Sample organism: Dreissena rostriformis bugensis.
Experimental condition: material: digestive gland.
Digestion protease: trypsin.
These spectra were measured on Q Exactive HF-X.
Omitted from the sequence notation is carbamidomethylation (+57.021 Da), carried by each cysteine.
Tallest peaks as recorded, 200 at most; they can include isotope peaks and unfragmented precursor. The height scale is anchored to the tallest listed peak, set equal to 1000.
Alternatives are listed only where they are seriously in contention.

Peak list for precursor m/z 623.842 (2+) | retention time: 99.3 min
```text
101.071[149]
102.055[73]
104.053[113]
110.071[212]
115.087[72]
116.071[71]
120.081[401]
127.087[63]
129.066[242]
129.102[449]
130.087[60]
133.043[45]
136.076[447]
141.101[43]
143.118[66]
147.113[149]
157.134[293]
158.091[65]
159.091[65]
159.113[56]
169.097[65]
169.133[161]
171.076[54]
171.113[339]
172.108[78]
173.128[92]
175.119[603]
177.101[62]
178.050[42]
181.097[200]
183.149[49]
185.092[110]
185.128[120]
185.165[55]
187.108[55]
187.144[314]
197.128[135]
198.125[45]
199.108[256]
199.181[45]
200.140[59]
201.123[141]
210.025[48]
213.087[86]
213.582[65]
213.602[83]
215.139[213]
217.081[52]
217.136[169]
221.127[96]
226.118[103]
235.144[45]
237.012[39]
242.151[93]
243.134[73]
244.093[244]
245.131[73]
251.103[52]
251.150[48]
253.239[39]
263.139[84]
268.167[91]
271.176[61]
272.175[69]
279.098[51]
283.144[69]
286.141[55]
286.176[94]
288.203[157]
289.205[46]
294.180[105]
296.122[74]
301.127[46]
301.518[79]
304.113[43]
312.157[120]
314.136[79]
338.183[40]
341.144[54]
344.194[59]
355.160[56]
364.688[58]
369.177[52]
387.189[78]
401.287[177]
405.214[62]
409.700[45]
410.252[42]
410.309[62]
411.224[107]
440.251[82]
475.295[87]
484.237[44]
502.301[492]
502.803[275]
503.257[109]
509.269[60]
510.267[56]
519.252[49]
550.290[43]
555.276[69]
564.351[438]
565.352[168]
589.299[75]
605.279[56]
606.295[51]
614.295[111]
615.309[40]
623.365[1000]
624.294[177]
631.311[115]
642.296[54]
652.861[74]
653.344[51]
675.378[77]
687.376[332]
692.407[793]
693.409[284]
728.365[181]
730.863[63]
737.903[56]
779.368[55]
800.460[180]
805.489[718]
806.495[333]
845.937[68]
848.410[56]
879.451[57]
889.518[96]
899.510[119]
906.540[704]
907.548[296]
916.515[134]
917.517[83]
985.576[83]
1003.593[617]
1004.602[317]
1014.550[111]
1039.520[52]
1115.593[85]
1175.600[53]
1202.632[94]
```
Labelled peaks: 175.119 (y1); 288.203 (y2); 401.287 (y3); 564.351 (y4); 692.407 (y5); 805.489 (y6); 906.540 (y7); 1003.593 (y8); 502.301 (y8^2+); 129.066 (b2); 244.093 (b3); 341.144 (b4); 555.276 (b6); 158.091 (y1-NH3); 271.176 (y2-NH3); 675.378 (y5-NH3); 889.518 (y7-NH3); 985.576 (y8-H2O); 101.071 (a2); 171.113 (int PT-CO); 181.097 (int PT-H2O); 185.092 (int DP-CO); 187.144 (int TL-CO); 197.128 (int TL-H2O); 199.108 (int PT); 213.087 (int DP); 215.139 (int TL); 242.151 (int LQ); 296.122 (int DPT-H2O); 314.136 (int DPT); 405.214 (int LQY); 440.251 (int PTLQ); 136.076 (immonium Y); 289.205 (y2 13C); 502.803 (y8^2+ 13C); 565.352 (y4 13C); 693.409 (y5 13C); 806.495 (y6 13C); 907.548 (y7 13C); 1004.602 (y8 13C)
What it could be:
  AGDPTLQYLIR	very strong
Modified residues: none; Chemical formula: C56H91N15O17; Explained intensity: 50%; Bonds covered: 9 of 10; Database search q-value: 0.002; From protein: F-box domain-containing protein (DPMN_134354, A0A9D4JDR7); Location: 81-91